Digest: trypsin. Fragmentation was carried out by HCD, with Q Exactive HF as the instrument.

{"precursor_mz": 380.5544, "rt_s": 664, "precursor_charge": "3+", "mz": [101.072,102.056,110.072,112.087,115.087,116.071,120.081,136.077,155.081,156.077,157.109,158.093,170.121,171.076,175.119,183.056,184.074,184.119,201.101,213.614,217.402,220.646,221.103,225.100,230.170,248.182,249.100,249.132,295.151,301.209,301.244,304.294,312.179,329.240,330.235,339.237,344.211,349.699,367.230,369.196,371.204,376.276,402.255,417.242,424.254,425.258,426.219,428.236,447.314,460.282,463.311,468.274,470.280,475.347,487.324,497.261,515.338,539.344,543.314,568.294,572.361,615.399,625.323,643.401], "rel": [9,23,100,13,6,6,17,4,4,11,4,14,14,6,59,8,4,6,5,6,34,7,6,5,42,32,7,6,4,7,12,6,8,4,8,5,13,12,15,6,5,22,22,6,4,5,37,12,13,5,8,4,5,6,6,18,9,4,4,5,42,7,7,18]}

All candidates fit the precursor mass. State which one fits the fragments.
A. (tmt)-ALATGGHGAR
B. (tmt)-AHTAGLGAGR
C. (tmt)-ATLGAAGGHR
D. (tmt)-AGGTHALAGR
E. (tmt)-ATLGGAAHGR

C fits best. b and y ions with a match: 5 for A, 2 for B, 14 for C, 2 for D and 8 for E.

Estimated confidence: secure, 99%
Fragment ions: 110.072 (H immonium), 112.087 (R-NH3 immonium), 157.109 (y1-H2O), 158.093 (y1-NH3), 175.119 (y1), 213.614 (y4++), 230.170 (cleaved tag), 249.132 (y5++), 295.151 (y2-NH3), 301.209 (b1), 312.179 (y2), 369.196 (y3), 402.255 (b2), 426.219 (y4), 497.261 (y5), 515.338 (b3), 568.294 (y6), 572.361 (b4), 615.399 (a5), 625.323 (y7), 643.401 (b5)